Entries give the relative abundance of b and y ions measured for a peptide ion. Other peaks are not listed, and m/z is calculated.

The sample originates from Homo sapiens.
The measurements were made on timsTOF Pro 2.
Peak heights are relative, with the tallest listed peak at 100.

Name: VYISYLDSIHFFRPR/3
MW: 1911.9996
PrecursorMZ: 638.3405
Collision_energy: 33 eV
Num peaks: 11
263.139 19 b2
530.296 17 y8^2
587.809 33 y9^2
644.352 53 y10^2
725.883 46 y11^2
739.403 26 b6
769.399 100 y12^2
825.941 40 y13^2
907.473 45 y14^2
1059.585 22 y8
1174.612 27 y9

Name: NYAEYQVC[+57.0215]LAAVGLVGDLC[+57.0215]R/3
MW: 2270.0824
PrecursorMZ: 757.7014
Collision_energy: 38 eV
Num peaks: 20
349.151 78 b3
448.234 76 y3
478.193 58 b4
563.261 42 y4
620.282 77 y5
641.257 37 b5
719.350 50 y6
769.315 47 b6
832.435 59 y7
868.384 54 b7
889.456 78 y8
897.456 100 y16^2
988.524 40 y9
1028.414 31 b8
1059.562 88 y10
1130.599 78 y11
1141.498 30 b9
1212.535 55 b10
1243.683 39 y12
1403.713 28 y13

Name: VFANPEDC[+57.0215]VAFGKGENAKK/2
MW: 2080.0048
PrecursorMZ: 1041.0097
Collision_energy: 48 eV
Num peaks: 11
432.224 95 b4
658.320 90 b6
773.346 55 b7
774.447 100 y7
831.468 64 y8
978.537 49 y9
1049.574 53 y10
1103.483 71 b10
1423.700 74 y13
1552.742 42 y14
1649.795 79 y15

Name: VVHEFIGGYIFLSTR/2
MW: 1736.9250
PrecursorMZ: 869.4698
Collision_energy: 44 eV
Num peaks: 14
336.203 95 b3
465.246 58 b4
476.283 97 y4
612.314 74 b5
725.398 89 b6
736.435 51 y6
839.441 100 b8
899.499 92 y7
956.520 60 y8
1013.541 10 y9
1115.588 11 b10
1126.625 33 y10
1273.694 66 y11
1402.737 68 y12

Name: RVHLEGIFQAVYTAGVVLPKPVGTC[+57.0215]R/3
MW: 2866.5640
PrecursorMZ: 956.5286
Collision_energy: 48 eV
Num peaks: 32
493.219 80 y4
563.824 66 y10^2
576.320 64 b10^2
592.287 51 y5
625.854 94 b11^2
635.362 87 b5
641.869 62 y12^2
689.340 55 y6
692.384 53 b6
707.385 60 b12^2
727.911 48 y14^2
757.909 100 b13^2
805.468 46 b7
821.939 95 b15^2
871.473 84 b16^2
914.488 86 y8
921.007 70 b17^2
952.536 88 b8
958.525 49 y18^2
1027.572 44 y9
1080.595 67 b9
1090.123 16 b20^2
1126.640 41 y10
1151.632 16 b10
1225.708 28 y11
1250.700 30 b11
1282.730 19 y12
1353.767 54 y13
1413.764 41 b12
1454.815 38 y14
1514.811 34 b13
1617.878 41 y15